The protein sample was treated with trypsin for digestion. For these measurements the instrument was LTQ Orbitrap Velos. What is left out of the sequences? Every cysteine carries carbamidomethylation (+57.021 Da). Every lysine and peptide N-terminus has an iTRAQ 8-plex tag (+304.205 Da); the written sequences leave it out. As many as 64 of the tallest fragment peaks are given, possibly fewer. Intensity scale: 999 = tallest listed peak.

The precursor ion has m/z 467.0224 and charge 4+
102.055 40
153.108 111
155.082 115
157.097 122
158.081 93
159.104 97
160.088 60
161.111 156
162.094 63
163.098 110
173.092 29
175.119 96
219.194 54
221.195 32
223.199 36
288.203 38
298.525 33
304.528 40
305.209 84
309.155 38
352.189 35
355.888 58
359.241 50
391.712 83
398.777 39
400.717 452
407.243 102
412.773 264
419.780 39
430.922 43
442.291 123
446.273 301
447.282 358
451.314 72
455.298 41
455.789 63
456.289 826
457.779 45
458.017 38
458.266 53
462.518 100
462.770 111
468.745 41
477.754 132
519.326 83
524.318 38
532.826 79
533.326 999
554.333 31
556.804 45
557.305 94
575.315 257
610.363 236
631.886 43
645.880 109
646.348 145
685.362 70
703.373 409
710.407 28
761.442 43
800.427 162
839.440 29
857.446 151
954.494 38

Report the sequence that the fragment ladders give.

For the precursor at m/z 467.0224 in charge state 4+, the neutral mass is 1864.060 Da.

Starting from water plus a proton (19.018), the y series reads from the C-terminus:
y1 175.119: +156.101 = R
y2 288.203: +113.084 = L/I
y3 359.241: +71.038 = A
y4 446.273: +87.032 = S
y5 575.315: +129.042 = tentatively E
y6 646.348: +71.033 = A
y7 703.373: +57.025 = G
y8 800.427: +97.054 = P
y9 857.446: +57.019 = G
y10 954.494: +97.048 = P
Delta mass, final y ion to intact peptide (MH+): 910.57 = a gap that this step does not resolve

Putting the steps together: [910.57]PGPGA[129.042]SALR. This is not a full sequence. L stands for leucine or isoleucine, which have the same mass.

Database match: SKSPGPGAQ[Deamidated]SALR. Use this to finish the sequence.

910.57: [iTRAQ8plex]-SK[iTRAQ8plex]S, 910.570 by calculation
129.042: Q[Deamidated], 129.043 by calculation
Whole peptide: calculated 1864.063 Da, measured 1864.060.

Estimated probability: 0.99
Identified fragments:
533.326  b_5 2+
456.289  b_3 2+
400.717  y_8 2+
703.373  y_7
447.282  b_3-H2O 2+
446.273  y_4
412.773  b_2 2+
575.315  y_5
610.363  b_7 2+
800.427  y_8
857.446  y_9
646.348  y_6
477.754  y_10 2+
155.082  int(PG)
462.770  prec-NH3 4+
645.880  b_8 2+
462.518  prec-H2O 4+
175.119  y_1
557.305  y_5-H2O
391.712  y_8-H2O 2+
685.362  y_7-H2O
359.241  y_3
468.745  y_10-H2O 2+
309.155  int(PGPG)
524.318  b_5-H2O 2+
288.203  y_2
954.494  y_10
352.189  y_7 2+
839.440  y_9-H2O
710.407  b_9 2+